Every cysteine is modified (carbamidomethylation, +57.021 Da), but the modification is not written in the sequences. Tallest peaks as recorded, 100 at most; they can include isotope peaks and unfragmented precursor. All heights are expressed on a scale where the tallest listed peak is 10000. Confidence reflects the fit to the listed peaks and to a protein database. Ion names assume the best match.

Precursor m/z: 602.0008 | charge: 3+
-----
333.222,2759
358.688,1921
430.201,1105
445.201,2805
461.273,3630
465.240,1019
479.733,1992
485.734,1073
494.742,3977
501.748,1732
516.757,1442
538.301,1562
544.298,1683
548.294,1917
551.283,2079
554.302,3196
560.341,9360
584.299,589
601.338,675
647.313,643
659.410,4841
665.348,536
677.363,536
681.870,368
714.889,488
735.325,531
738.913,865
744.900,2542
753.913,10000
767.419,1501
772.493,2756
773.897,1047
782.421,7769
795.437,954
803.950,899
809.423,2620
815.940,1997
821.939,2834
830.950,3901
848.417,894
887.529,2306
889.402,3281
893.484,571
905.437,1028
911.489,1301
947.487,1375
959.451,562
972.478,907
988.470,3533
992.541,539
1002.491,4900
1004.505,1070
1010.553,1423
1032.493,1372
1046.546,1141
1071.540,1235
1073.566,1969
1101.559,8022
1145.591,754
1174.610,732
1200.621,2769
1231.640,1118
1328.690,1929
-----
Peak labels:
753.913 y(14)^2
560.341 y(5)
659.410 y(6)
461.273 y(4)
772.493 y(7)
744.900 y(14)-H2O^2
1010.553 y(9)
1032.493 b(10)
911.489 y(8)
1004.505 a(10)
795.437 y(15)-H2O^2
1145.591 b(11)
893.484 y(8)-H2O
992.541 y(9)-H2O
677.363 b(7)-H2O
Proposed peptide: VPTPNVSVVDLVVQVSK with an aluminium ion in place of three protons (+23.958 Da); the site is not settled (0.40) or something else (0.60)
Observed mass: 1802.981 Da

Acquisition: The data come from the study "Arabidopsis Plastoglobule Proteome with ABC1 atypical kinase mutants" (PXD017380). Taxon: Arabidopsis thaliana. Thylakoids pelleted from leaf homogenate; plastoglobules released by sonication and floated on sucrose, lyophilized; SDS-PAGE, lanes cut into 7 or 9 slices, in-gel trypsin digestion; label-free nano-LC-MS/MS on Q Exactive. Conditions of this sample: strain: Col-0; time: 2.5 weeks growth; medium: soil, 16 hour photoperiod. Protease used: trypsin. Instrument: Q Exactive.